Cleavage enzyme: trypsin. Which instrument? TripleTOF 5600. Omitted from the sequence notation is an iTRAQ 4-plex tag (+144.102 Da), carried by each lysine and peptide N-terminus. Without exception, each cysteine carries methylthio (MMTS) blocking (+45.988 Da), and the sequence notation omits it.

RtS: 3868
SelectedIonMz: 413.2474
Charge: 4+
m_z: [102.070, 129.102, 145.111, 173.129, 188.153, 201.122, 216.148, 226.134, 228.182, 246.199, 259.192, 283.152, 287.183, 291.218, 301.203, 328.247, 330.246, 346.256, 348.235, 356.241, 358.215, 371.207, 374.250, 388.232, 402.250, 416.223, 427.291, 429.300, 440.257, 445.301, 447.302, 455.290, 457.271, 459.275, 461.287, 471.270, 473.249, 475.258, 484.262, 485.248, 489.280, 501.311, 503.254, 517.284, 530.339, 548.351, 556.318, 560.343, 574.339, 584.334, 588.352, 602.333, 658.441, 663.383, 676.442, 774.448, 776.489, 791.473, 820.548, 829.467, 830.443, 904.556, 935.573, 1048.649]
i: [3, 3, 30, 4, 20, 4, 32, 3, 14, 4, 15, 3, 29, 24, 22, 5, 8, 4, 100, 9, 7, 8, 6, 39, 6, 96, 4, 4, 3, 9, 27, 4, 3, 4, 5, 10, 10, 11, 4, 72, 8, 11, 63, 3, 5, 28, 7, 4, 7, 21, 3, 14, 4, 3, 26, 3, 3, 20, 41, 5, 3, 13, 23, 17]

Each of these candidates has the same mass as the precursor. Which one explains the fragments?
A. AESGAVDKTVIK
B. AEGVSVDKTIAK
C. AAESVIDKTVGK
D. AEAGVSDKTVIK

C. b and y ions matched to peaks: 2 for A, 2 for B, 13 for C and 4 for D.

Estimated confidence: confident, 99%
Annotated peaks: 291.218 [y1] | 348.235 [y2] | 447.302 [y3] | 548.351 [y4] | 820.548 [y5] | 935.573 [y6] | 1048.649 [y7] | 216.148 [b1] | 287.183 [b2] | 416.223 [b3] | 503.254 [b4] | 602.333 [b5] | 830.443 [b7] | 530.339 [y4-H2O] | 485.248 [b4-H2O] | 188.153 [a1] | 259.192 [a2] | 388.232 [a3] | 173.129 [internal TV-CO] | 201.122 [internal TV] | 346.256 [internal KT-CO] | 356.241 [internal KT-H2O] | 374.250 [internal KT] | 471.270 [internal DKT-H2O] | 489.280 [internal DKT] | 501.311 [internal IDK] | 145.111 [whole tag]